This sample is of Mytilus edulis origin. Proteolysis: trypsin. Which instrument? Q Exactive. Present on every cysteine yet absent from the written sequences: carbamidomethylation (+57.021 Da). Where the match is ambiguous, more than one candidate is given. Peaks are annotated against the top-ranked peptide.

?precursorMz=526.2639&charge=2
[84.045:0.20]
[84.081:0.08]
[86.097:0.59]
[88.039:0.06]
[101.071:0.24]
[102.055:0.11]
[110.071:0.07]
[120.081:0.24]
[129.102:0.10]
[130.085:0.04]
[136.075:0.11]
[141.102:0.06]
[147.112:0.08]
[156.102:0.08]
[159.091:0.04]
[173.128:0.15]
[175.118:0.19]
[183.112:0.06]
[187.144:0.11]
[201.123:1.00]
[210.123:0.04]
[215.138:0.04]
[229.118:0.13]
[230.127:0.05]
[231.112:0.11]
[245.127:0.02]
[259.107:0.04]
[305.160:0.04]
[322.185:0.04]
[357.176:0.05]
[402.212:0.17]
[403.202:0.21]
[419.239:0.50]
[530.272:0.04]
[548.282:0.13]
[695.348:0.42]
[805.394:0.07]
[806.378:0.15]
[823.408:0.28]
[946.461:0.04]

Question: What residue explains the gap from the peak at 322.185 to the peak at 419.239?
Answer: For a gap of 97.054, the match is proline (P), with residue mass 97.053.

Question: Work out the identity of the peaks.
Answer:
y_1 +R 175.118
y_2 +F 322.185
y_3 +P 419.239
y_4 +E 548.282
y_5 +F 695.348
y_6 +Q 823.408
b_2 +DI 229.118
b_3 +Q 357.176
y_2-NH3 305.160
y_3-NH3 402.212
y_4-H2O 530.272
y_6-H2O 805.394
y_6-NH3 806.378
y_6-H2O++ 403.202
a_1 88.039
a_2 201.123
internal PF 245.127
Imm-E-H2O 84.045
Imm-L/I 86.097
Imm-Q 101.071
Imm-E 102.055
Imm-F 120.081

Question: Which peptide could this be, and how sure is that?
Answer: DIQFEPFR [confident]

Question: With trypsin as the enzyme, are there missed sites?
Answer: No missed cleavages.

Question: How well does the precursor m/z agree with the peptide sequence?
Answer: Theory gives m/z 526.2640; the error is then -0.2 ppm.

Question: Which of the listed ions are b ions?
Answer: b2 and b3.